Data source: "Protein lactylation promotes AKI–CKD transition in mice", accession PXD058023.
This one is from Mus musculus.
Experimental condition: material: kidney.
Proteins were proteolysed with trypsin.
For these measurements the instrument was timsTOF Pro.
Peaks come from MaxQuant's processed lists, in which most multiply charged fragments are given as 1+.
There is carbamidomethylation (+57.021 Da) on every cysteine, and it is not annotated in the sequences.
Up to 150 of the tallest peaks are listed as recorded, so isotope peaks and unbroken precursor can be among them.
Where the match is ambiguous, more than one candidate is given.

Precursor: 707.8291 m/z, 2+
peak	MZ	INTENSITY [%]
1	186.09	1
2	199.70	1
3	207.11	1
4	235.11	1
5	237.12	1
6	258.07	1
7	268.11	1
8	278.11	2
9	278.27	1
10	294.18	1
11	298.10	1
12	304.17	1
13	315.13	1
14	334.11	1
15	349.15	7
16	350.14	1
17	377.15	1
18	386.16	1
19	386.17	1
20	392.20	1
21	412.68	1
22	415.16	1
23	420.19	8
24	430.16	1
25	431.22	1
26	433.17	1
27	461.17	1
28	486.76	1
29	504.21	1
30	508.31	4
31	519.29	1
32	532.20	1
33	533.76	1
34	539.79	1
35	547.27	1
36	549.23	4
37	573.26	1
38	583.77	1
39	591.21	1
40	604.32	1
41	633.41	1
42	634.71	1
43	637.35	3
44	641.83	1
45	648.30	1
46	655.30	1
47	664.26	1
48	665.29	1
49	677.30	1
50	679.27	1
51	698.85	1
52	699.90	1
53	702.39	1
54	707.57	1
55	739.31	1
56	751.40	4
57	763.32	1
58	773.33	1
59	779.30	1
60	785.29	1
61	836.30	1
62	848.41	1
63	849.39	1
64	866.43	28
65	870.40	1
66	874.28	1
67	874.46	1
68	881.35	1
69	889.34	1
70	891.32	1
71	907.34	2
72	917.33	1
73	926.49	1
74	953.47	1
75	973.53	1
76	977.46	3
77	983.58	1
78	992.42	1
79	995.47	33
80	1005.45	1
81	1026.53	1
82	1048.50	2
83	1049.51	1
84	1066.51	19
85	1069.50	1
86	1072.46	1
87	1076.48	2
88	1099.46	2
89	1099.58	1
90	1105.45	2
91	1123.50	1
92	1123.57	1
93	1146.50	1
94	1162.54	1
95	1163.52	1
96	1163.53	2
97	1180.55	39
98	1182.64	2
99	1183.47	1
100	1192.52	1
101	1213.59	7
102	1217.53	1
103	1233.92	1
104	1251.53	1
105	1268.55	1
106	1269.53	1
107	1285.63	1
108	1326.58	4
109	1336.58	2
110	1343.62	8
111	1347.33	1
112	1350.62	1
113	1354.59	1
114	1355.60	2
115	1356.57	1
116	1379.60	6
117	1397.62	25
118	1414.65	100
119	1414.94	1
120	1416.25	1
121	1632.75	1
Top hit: AYNAEDNEK[+86.0368]FK [90%]
Monoisotopic mass: 1413.6412 Da
Matched intensity: 74%
Backbone bonds with an ion: 10 of 10
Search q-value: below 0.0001
Species: Mus musculus
Assignments:
y2	294.18
y3	508.31
y4	637.35
y5	751.40
y6	866.43
y7	995.47
y8	1066.51
y8^2+	533.76
y9	1180.55
y10	1343.62
b2	235.11
b3	349.15
b4	420.19
b5	549.23
b6	664.26
b8	907.34
b10	1268.55
y6-H2O	848.41
y6-NH3	849.39
y7-H2O	977.46
y8-H2O	1048.50
y9-H2O	1162.54
y9-NH3	1163.53
y10-NH3	1326.58
b5-NH3	532.20
b8-H2O	889.34
b10-NH3	1251.53
a2	207.11
a4	392.20
parent	1414.65
int NA	186.09
int YN	278.11
int NAED	430.16
y8-H2O isotope	1049.51